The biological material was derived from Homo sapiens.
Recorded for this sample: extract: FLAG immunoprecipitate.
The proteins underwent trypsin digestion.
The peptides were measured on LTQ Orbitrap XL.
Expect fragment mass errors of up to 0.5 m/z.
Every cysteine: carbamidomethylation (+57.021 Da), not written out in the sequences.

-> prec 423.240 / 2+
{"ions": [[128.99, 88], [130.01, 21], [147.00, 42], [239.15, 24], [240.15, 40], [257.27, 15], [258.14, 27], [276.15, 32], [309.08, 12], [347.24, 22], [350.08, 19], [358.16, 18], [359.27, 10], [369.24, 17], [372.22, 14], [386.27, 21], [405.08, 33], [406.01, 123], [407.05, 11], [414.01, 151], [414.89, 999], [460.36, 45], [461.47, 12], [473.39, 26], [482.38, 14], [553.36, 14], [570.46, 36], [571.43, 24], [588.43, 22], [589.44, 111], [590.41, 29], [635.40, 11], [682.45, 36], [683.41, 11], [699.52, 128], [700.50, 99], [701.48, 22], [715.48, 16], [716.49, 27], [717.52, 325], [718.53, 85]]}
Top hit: KQELAEK (0.99)
PTMs: none | Theoretical neutral mass: 844.4654 Da | Bond coverage: 6 of 6 | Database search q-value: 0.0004 | Taxon: Homo sapiens | Order not shown by the fragments: none
Interpreted peaks: 239.15 b2-H2O+, 240.15 b2-NH3+, 258.14 y2-H2O+, 276.15 y2+, 347.24 y3+, 386.27 b3+, 414.01 precursor-H2O++, 460.36 y4+, 461.47 y4+ isotope, 570.46 b5+, 589.44 y5+, 590.41 y5+ isotope, 682.45 b6-NH3+, 683.41 b6-NH3+ isotope, 699.52 b6+, 717.52 y6+, 718.53 y6+ isotope